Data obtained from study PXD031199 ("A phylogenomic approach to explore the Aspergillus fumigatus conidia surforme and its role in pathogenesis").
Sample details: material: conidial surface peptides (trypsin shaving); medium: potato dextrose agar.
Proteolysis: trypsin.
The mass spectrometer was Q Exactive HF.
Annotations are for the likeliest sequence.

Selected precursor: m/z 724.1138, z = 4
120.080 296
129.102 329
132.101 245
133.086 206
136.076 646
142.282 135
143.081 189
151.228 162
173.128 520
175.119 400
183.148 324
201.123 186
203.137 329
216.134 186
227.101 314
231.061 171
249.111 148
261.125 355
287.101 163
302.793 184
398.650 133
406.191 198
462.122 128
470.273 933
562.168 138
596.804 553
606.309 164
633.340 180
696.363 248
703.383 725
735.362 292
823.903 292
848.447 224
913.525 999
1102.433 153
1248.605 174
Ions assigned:
mz,ion
470.27,y4
136.08,imm. Y
596.80,y10 2+
175.12,y1
735.36,b6
823.90,y14 2+
696.36,y6
848.45,b7
216.13,b2
Match: SKNLYELLGNDPELDPNREPEPPTR
ID confidence: 90%
Elemental formula: C125H197N35O44 | Theoretical neutral mass: 2892.4254 Da | Precursor mass error: +0.3 ppm | Cleavages seen: 8 of 24 | Stretches of unproven order: S1-K2, N3-E6, L8-D11, P12-D15, P16-E19, P20-E21, P22-T24